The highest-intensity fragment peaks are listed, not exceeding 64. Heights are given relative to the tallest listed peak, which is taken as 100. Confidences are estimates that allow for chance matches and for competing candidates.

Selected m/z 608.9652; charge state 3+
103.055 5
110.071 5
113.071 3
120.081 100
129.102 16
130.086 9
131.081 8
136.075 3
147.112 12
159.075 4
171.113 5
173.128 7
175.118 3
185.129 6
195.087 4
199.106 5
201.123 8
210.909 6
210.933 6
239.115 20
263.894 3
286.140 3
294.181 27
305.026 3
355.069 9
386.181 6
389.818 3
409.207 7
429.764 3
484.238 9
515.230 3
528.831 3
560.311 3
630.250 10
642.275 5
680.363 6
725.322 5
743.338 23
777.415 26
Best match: THFEDLFGTPTGLDFK - near certain, 99%
Modifications: none | Molecular formula: C85H121N19O26 | Error: +0.4 ppm | Explained intensity: 79% | Source protein: 2-succinyl-5-enolpyruvyl-6-hydroxy-3-cyclohexene-1-carboxylate synthase (menD, P23970) | Residues: 500-515 | Stretches of unproven order: T1-H2, F7-T9, T11-L13
Ion assignments: imm. H = 110.071, imm. F = 120.081, y1-H2O+ = 129.102, y1-NH3+ = 130.086, GT-CO internal = 131.081, y1+ = 147.112, GT internal = 159.075, GL internal = 171.113, TP internal = 199.106, b2+ = 239.115, GLD internal = 286.140, y2+ = 294.181, b3+ = 386.181, y3+ = 409.207, PTGLD internal = 484.238, b4+ = 515.230, b5+ = 630.250, y6+ = 680.363, b6-H2O+ = 725.322, b6+ = 743.338, y7+ = 777.415

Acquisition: Sample source (organism): Bacillus subtilis subsp. subtilis str. 168. Sample conditions: strain: 168. Enzyme: trypsin. The spectra were recorded on Q Exactive.